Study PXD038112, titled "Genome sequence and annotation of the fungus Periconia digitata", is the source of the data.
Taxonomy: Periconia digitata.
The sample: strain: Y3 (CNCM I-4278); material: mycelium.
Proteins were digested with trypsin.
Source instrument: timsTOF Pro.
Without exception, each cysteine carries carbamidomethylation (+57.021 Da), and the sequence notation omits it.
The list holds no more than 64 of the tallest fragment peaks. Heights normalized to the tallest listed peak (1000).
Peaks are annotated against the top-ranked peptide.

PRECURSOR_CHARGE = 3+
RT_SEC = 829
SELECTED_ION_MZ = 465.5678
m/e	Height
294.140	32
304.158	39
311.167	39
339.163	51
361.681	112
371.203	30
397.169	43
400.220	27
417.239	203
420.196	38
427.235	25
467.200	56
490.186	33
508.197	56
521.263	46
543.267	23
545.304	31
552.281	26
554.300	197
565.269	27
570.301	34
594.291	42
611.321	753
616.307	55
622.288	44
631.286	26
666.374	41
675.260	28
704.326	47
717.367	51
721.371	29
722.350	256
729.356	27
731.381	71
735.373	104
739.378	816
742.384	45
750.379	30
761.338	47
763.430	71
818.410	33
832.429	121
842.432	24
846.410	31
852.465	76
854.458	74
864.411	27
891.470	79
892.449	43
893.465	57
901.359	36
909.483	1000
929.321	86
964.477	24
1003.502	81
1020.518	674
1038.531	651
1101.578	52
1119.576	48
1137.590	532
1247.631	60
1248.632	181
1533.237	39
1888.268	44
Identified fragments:
y2	304.158
b3-H2O	339.163
y6-NH3(2+)	361.681
y3-NH3	400.220
y3	417.239
y4	554.300
y5-NH3	594.291
y5	611.321
y6-H2O	721.371
y6-NH3	722.350
y6	739.378
y7	852.465
y8-H2O	891.470
y8-NH3	892.449
y8	909.483
y9-H2O	1020.518
y9	1038.531
y10-H2O	1119.576
y10	1137.590
y11-H2O	1247.631
y11-NH3	1248.632
Sequences that fit:
1. EQVEGLQGHLER, 99%
Modifications: none
Elemental formula: C58H95N19O21
Mass error: -9.6 ppm
Intensity explained: 75%
Protein: Endocytosis protein 3 (PDIGIT_LOCUS7117, A0A9W4UGW1)
Location: 371-382
Organism: Periconia digitata